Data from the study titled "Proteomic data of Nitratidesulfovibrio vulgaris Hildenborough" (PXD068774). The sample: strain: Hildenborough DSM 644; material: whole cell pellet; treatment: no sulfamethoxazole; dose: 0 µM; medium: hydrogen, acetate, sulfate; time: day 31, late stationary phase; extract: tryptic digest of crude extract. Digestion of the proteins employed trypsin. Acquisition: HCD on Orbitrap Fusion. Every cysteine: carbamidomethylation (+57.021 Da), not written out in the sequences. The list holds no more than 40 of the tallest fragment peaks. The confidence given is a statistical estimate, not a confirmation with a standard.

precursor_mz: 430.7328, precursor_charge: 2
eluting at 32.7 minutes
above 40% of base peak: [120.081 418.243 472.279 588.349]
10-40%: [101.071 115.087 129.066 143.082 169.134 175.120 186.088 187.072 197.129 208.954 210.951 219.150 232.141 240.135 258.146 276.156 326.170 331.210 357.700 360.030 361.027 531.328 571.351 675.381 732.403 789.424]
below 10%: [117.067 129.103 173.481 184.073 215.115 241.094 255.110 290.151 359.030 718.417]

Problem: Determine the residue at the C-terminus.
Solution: Arginine [R].

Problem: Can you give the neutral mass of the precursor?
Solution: The m/z less the proton mass (1.00728), all multiplied by 2, is 859.451 Da.

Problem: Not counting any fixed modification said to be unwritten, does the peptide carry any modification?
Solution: No, none.

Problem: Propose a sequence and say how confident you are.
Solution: {"AGGSGLSVGR": "99%"}

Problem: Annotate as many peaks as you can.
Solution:
| m/z | ion |
|---|---|
| 101.071 | a2 |
| 129.066 | b2 |
| 175.120 | y1 |
| 186.088 | b3 |
| 215.115 | y2-NH3 |
| 232.141 | y2 |
| 240.135 | int. SGL-H2O |
| 255.110 | b4-H2O |
| 258.146 | int. SGL |
| 331.210 | y3 |
| 357.700 | y8-H2O++ |
| 418.243 | y4 |
| 531.328 | y5 |
| 588.349 | y6 |
| 675.381 | y7 |
| 732.403 | y8 |
| 789.424 | y9 |
Probable co-eluting peptide: AAFVPVEK (2+, m/z 430.75): b2 143.082, y2 276.156, b3 290.151, y4 472.279, y5 571.351, y6 718.417